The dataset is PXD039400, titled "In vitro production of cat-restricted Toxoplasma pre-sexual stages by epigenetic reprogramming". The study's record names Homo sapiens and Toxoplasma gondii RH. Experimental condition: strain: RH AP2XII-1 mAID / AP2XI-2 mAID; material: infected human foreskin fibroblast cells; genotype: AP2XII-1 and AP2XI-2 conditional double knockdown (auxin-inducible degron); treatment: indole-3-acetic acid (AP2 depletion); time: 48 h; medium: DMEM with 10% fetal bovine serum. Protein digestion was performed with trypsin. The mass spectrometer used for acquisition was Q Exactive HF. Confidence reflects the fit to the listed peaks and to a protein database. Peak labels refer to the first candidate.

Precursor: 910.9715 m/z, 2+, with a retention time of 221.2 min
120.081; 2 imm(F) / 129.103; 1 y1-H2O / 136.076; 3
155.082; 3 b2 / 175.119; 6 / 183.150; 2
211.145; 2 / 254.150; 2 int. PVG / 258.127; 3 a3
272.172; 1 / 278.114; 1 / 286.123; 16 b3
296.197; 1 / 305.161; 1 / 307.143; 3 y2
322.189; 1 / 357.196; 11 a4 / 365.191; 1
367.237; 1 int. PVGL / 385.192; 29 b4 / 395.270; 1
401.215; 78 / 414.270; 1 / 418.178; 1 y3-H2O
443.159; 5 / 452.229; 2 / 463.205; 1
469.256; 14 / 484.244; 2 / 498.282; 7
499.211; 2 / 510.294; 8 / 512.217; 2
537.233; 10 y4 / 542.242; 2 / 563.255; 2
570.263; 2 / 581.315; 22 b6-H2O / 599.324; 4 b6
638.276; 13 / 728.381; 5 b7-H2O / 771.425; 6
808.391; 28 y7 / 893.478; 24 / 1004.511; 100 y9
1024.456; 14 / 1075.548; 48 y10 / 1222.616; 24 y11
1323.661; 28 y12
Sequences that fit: {"[Delta:H(2)C(2)]-AGMVLTFAPVGLTTEC[Carbamidomethyl]K": 0.85}
Mods: an acetaldehyde adduct on the N-terminus and carbamidomethylation on C16
Precursor mass error: +4.0 ppm
Cleavages seen: 10 of 16
Species: Toxoplasma gondii
Precursor neutral mass: 1819.928 Da
Residues whose order the peaks leave open: A1-G2, P9-V10, G11-T13, T14-E15, C16-K17